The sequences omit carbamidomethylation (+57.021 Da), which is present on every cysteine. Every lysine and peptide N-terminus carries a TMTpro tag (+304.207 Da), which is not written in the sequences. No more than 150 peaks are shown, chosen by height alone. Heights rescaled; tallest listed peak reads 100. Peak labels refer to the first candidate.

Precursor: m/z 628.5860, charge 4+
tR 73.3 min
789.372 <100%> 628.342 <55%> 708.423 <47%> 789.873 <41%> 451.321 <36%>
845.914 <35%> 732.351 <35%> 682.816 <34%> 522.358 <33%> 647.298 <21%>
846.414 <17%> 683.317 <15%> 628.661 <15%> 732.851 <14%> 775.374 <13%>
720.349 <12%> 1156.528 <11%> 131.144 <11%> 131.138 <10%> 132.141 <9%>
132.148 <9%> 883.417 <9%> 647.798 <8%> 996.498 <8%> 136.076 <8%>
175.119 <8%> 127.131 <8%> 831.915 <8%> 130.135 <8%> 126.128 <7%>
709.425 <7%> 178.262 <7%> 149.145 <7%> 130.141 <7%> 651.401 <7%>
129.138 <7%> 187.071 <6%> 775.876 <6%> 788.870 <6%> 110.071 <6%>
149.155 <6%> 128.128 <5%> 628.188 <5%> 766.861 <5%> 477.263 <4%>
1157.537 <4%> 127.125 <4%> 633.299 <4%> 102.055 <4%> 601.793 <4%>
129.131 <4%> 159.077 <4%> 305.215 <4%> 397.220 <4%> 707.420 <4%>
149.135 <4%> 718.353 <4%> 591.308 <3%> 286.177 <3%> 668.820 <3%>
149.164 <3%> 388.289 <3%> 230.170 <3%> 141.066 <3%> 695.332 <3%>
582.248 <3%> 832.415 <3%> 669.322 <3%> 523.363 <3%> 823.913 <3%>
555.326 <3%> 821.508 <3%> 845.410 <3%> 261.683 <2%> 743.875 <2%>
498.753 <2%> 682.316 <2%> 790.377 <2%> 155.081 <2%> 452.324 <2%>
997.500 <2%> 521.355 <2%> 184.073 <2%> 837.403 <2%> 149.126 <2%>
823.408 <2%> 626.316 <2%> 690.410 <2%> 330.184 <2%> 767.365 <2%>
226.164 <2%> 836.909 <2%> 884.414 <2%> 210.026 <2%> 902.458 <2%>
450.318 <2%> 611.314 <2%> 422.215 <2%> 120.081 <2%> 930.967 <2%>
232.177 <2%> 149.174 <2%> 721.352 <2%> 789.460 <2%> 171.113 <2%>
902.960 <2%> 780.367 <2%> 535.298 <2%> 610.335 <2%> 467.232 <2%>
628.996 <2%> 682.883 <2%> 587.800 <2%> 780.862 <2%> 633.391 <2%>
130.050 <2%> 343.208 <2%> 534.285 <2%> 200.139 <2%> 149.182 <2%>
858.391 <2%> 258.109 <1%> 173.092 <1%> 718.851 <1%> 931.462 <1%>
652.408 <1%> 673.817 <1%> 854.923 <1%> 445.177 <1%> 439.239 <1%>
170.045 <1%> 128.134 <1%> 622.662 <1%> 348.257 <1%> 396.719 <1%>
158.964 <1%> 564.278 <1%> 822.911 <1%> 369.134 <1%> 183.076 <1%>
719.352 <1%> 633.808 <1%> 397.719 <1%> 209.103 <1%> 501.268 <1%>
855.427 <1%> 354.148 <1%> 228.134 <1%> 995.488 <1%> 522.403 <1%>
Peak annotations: 451.321 [y1 +K], 226.164 [y1^2+], 522.358 [y2 +A], 261.683 [y2^2+], 651.401 [y3 +E], 708.423 [y4 +G], 821.508 [y5 +I], 477.263 [b2 +GD], 534.285 [b3 +G], 591.308 [b4 +G], 720.349 [b5 +E], 883.417 [b6 +Y], 996.498 [b7 +L], 1156.528 [b8 +C], 647.298 [b9^2+ +H], 682.816 [b10^2+ +A], 732.351 [b11^2+ +V], 789.372 [b12^2+ +N], 845.914 [b13^2+ +I], 902.458 [b14^2+ +I], 930.967 [b15^2+ +G], 995.488 [b16^2+ +E], 633.391 [y3-H2O], 690.410 [y4-H2O], 673.817 [b10-H2O^2+], 780.367 [b12-H2O^2+], 836.909 [b13-H2O^2+], 159.077 [int. GE-CO], 171.113 [int. AV], 187.071 [int. GE], 200.139 [int. NI-CO], 209.103 [int. HA], 228.134 [int. NI], 258.109 [int. GEA], 369.134 [int. CHA], 422.215 [int. HAVN], 102.055 [E immonium], 110.071 [H immonium], 136.076 [Y immonium], 305.215 [tag ion], 126.128 [reporter ion], 127.125 [reporter ion], 127.131 [reporter ion], 128.128 [reporter ion], 128.134 [reporter ion], 129.131 [reporter ion], 129.138 [reporter ion], 130.135 [reporter ion], 130.141 [reporter ion], 131.138 [reporter ion], 131.144 [reporter ion], 132.141 [reporter ion], 132.148 [reporter ion], 452.324 [y1 isotope], 523.363 [y2 isotope], 647.798 [b9^2+ isotope], 652.408 [y3 isotope], 683.317 [b10^2+ isotope], 709.425 [y4 isotope], 721.352 [b5 isotope], 732.851 [b11^2+ isotope], 780.862 [b12-H2O^2+ isotope], 789.873 [b12^2+ isotope], 790.377 [b12^2+ 2nd isotope], 837.403 [b13-H2O^2+ isotope], 846.414 [b13^2+ isotope], 884.414 [b6 isotope], 902.960 [b14^2+ isotope], 931.462 [b15^2+ isotope], 997.500 [b7 isotope], 1157.537 [b8 isotope]
Top hit: GDGGEYLCHAVNIIGEAK, confident, 99%
Error: +2.6 ppm; Explained intensity: 71%; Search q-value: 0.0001; Stretches of unproven order: G1-D2

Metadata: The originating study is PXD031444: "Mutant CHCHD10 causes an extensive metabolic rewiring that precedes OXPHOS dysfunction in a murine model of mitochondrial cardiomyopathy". The analysed material came from Mus musculus. Conditions of this sample: material: heart. The protein sample was treated with trypsin for digestion. Instrument: Orbitrap Fusion Lumos (fragmentation by HCD).